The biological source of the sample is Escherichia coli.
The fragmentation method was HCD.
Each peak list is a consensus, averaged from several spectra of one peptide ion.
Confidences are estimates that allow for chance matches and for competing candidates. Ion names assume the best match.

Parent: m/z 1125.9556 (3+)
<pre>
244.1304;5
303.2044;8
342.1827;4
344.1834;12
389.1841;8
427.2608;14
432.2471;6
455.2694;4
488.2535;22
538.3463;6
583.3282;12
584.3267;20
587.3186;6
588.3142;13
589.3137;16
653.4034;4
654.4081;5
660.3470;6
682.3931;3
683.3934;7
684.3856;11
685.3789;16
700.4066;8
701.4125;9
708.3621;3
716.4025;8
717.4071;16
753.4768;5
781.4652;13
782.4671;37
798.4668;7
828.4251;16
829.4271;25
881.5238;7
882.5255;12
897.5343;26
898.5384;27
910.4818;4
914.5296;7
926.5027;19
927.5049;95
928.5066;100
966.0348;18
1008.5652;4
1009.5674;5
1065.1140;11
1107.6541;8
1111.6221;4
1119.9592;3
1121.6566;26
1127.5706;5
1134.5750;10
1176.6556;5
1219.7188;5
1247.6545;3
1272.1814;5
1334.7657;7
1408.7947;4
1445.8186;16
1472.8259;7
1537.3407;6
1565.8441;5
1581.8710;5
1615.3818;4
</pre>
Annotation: [(303.2044, "y3"), (432.2471, "y4"), (708.3621, "y6"), (716.4025, "y13^2+"), (966.0348, "y17^2+"), (1008.5652, "b18^2+"), (1065.1140, "b19^2+"), (1119.9592, "prec-H2O^3+"), (1121.6566, "b20^2+"), (1134.5750, "y10"), (1219.7188, "b22^2+"), (1247.6545, "y11"), (1334.7657, "b24^2+"), (1445.8186, "b13"), (1472.8259, "b26^2+"), (1537.3407, "b27^2+"), (1565.8441, "b28^2+"), (1581.8710, "y28^2+"), (1615.3818, "b29^2+")]
Leading candidate: GRPIVNLLPLEQDERITAILPVTEFEEGVK (fairly confident, 90%)
Modifications: none; Elemental formula: C152H251N39O47; Theoretical neutral mass: 3374.8450 Da; Cleavages seen: 12 of 29; Source protein: DNA gyrase subunit A (gyrA, P0AES4); Taxon: Escherichia coli; Stretches of unproven order: G1-R2, P3-D13, E14-T17, P21-V22, T23-E24, F25-E26